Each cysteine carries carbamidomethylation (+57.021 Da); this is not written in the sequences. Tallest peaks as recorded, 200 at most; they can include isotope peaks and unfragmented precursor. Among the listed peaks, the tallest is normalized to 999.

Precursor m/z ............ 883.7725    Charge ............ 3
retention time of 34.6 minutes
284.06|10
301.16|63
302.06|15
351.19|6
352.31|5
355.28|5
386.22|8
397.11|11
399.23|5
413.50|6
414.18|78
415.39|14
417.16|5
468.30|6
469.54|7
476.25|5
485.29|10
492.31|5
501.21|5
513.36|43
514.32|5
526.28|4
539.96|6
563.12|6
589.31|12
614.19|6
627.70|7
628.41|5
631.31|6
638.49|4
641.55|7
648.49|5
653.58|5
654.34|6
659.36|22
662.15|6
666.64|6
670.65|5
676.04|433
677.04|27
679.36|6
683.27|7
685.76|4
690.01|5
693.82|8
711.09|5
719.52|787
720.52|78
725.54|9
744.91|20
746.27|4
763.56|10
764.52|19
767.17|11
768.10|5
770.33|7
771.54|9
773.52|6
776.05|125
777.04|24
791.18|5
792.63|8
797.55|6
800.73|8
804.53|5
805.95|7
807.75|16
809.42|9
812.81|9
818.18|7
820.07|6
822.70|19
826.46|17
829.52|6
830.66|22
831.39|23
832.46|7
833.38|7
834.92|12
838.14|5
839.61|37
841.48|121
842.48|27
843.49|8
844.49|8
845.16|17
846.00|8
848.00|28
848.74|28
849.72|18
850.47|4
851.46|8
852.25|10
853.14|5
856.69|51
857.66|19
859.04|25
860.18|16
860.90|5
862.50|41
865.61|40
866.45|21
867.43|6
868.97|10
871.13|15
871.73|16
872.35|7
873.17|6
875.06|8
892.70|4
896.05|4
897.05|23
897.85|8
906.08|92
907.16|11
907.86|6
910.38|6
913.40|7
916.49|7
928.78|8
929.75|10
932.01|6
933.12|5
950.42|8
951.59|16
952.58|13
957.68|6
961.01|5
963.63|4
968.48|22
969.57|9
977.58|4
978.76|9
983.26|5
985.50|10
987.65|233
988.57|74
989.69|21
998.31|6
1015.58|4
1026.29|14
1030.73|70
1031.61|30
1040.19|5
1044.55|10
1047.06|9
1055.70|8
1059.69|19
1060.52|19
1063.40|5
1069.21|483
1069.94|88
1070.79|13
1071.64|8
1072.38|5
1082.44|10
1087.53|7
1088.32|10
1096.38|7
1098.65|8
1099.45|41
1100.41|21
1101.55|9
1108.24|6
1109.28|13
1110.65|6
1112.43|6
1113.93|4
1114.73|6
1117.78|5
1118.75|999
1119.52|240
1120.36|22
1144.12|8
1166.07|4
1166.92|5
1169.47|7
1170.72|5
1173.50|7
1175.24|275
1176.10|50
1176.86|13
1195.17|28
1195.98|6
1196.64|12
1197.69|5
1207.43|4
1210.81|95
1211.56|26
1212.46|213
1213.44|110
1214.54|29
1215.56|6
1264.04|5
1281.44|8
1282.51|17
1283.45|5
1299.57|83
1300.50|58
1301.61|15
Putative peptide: NDAIVYYEMLSPDSDLIQRPGPR [0.90]
Theoretical neutral mass: 2648.2905 Da
Precursor mass error: +2.0 ppm
Intensity explained: 65%
Bond coverage: 10 of 22
Measured neutral mass: 2648.296 Da
Ion assignments: 676.04 -> y_12++, 719.52 -> y_13++, 776.05 -> y_14++, 841.48 -> y_15++, 906.08 -> y_16++, 987.65 -> y_17++, 1069.21 -> y_18++, 1118.75 -> y_19++, 1175.24 -> y_20++, 1210.81 -> y_21++, 301.16 -> b_3+, 414.18 -> b_4+, 513.36 -> b_5+, 968.48 -> b_8+, 1099.45 -> b_9+, 1212.46 -> b_10+, 1299.57 -> b_11+, 897.05 -> y_16-H2O++, 659.36 -> b_6-NH3+, 514.32 -> b_5+ isotope, 969.57 -> b_8+ isotope, 1100.41 -> b_9+ isotope, 1213.44 -> b_10+ isotope, 1300.50 -> b_11+ isotope

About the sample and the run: Sample species: Eubacterium limosum. Recorded for this sample: strain: ATCC 8486; genome: CP019962.1; material: cells; treatment: gamma-butyrobetaine as growth substrate; dose: 50 mM; medium: defined anaerobic low salt medium. Enzymatic digestion was performed using trypsin. For these measurements the instrument was Orbitrap Fusion. The fragment scans are low resolution (about ±0.5 m/z).